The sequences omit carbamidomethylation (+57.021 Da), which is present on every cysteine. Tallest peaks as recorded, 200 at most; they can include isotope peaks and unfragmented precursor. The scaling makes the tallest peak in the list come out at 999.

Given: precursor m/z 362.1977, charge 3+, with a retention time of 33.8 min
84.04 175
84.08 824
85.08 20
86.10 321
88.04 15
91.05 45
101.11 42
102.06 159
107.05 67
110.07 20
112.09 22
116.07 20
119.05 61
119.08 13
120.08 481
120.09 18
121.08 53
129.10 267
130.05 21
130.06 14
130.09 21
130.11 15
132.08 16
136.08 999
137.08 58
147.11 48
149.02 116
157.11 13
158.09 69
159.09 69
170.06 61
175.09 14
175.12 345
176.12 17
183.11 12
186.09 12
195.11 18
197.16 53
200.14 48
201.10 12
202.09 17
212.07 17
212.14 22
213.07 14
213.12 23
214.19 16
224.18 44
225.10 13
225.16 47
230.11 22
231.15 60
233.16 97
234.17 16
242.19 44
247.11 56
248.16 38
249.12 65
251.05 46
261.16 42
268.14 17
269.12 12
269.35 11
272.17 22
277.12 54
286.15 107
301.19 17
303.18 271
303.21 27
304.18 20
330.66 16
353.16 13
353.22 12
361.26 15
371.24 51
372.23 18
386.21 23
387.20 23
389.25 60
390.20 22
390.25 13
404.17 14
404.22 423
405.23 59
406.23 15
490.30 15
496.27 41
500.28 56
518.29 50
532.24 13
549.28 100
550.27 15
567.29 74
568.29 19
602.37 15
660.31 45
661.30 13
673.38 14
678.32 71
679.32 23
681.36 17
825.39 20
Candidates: {"KLFEYTQR": "99%"}
Explained intensity: 76%
Bond coverage: 6 of 7
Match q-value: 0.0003
From protein: Lipoxygenase domain-containing protein (DPMN_013206, A0A9D4S276)
Protein's organism: Dreissena polymorpha
Measured neutral mass: 1083.571 Da
Annotated peaks: y1 (175.12) | y2 (303.18) | y3 (404.22) | y4 (567.29) | b2 (242.19) | b3 (389.25) | b4 (518.29) | b5 (681.36) | y1-H2O (157.11) | y1-NH3 (158.09) | y2-NH3 (286.15) | y3-H2O (386.21) | y3-NH3 (387.20) | y4-H2O (549.28) | y5-H2O (678.32) | y6-H2O (825.39) | b2-H2O (224.18) | b2-NH3 (225.16) | b3-H2O (371.24) | b4-H2O (500.28) | a1 (101.11) | a2 (214.19) | a4 (490.30) | internal TQ (230.11) | internal LF-CO (233.16) | internal FE-CO (249.12) | internal LF (261.16) | internal FE (277.12) | internal LFE (390.20) | Imm-E-H2O (84.04) | Imm-K-NH3 (84.08) | Imm-L/I (86.10) | Imm-E (102.06) | Imm-R-NH3 (112.09) | Imm-F (120.08) | Imm-Y (136.08) | Imm-K-NH3 isotope (85.08) | Imm-F isotope (121.08) | Imm-Y isotope (137.08) | y1 isotope (176.12) | internal LF-CO isotope (234.17) | y2 isotope (304.18) | b3 isotope (390.25) | y3 isotope (405.23) | y3 2nd isotope (406.23) | y4 isotope (568.29) | y5-H2O isotope (679.32)

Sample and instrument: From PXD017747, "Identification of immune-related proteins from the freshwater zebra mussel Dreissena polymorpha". The sample is from Dreissena polymorpha. The proteins underwent trypsin digestion. MS used: Q Exactive HF.